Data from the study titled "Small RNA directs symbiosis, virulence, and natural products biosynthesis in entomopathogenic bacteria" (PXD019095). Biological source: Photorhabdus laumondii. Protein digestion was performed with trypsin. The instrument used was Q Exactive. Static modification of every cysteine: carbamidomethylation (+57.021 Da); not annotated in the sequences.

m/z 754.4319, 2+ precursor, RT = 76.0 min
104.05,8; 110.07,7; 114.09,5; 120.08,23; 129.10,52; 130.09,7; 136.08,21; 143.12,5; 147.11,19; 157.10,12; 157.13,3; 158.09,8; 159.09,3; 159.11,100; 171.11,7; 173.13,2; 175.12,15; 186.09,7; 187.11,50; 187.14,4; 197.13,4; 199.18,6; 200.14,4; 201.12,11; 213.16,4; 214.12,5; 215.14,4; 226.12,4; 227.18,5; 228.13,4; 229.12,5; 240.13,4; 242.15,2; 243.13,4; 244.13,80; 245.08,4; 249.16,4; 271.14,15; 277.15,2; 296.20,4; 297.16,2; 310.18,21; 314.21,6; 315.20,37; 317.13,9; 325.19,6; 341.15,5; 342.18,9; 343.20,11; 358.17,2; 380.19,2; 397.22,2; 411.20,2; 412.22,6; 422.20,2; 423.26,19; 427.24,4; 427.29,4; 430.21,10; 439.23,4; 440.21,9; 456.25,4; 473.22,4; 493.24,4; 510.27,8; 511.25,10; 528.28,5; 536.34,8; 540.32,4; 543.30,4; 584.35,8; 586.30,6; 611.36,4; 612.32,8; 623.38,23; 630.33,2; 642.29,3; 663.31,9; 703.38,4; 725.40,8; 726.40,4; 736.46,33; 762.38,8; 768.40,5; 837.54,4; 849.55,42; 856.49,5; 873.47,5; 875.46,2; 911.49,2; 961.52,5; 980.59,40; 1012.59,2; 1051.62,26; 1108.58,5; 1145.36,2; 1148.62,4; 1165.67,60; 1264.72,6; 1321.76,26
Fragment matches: 147.11 y1 +K; 310.18 y2 +Y; 423.26 y3 +L; 536.34 y4 +I; 623.38 y5 +S; 736.46 y6 +L; 849.55 y7 +I; 980.59 y8 +M; 1051.62 y9 +A; 1165.67 y10 +N; 1321.76 y12 +GV; 187.11 b2 +SV; 244.13 b3 +G; 343.20 b4 +V; 528.28 b6 +NA; 129.10 y1-H2O; 130.09 y1-NH3; 226.12 b3-H2O; 325.19 b4-H2O; 439.23 b5-H2O; 440.21 b5-NH3; 510.27 b6-H2O; 511.25 b6-NH3; 642.29 b7-NH3; 159.11 a2; 315.20 a4; 157.10 internal VG; 158.09 internal NA-CO; 173.13 internal LS-CO; 186.09 internal NA; 199.18 internal IL-CO; 201.12 internal LS; 214.12 internal VN; 227.18 internal IL; 249.16 internal LY-CO; 271.14 internal GVN; 277.15 internal LY; 296.20 internal ILS-H2O; 314.21 internal ILS; 317.13 internal NAM; 342.18 internal GVNA; 427.29 internal ILSI; 430.21 internal NAMI; 104.05 imm(M); 136.08 imm(Y)
Best candidate: SVGVNAMILSILYK - almost certain
Modifications: none; Elemental formula: C69H118N16O19S; Monoisotopic mass: 1506.8480 Da; Mass error: +0.8 ppm; Share of listed intensity explained: 76%; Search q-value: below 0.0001; Protein: DNA translocase FtsK (GPY51_00395, A0A6L9JER3); Position in protein: 797-810; Species: Photorhabdus laumondii; Measured neutral mass: 1506.849 Da